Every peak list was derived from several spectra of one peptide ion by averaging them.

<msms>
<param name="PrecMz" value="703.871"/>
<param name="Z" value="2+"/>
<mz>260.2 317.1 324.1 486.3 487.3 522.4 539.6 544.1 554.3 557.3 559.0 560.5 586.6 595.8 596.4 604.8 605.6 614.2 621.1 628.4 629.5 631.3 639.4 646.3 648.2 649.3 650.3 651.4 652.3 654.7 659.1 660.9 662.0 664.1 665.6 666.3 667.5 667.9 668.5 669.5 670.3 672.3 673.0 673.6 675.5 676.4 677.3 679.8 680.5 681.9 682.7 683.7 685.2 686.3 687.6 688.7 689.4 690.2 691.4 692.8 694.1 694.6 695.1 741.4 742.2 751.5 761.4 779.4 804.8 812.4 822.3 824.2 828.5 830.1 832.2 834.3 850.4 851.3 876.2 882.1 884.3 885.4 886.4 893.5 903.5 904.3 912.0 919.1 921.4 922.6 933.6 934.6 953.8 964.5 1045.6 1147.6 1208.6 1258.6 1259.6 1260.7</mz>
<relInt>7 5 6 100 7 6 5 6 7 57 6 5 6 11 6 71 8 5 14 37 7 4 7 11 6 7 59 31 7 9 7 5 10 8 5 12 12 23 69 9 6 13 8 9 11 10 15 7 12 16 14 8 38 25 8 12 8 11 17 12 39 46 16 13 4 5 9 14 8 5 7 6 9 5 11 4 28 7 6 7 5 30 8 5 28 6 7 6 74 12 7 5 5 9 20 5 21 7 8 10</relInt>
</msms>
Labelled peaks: y2 +IK 260.2, y4 +PE 486.3, y5 +A 557.3, y6 +A 628.4, y7 +L 741.4, y8 +S 828.5, y9 +G 885.4, y10 +C[Carbamidomethyl] 1045.6, y11 +Y 1208.6, y11²⁺ 604.8, b6 666.3, b7 +L 779.4, b8 +A 850.4, b9 +A 921.4, b11 +PE 1147.6, b12 +I 1260.7, b6-H2O 648.2, b7-H2O 761.4, b9-H2O 903.5, a9 893.5, prec-H2O²⁺ 694.6, y4 13C 487.3, y6 13C 629.5, b8 13C 851.3, y9 13C 886.4, b9 13C 922.6
Top candidate: VVYC[Carbamidomethyl]GSLAAPEIK
Posterior probability: 99%
Formula: C63H103N15O19S
Monoisotopic mass: 1405.7275 Da

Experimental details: The analysed material came from Schizosaccharomyces pombe. Which fragmentation method? CID. Low-resolution MS/MS; allow 0.5 m/z on fragment masses.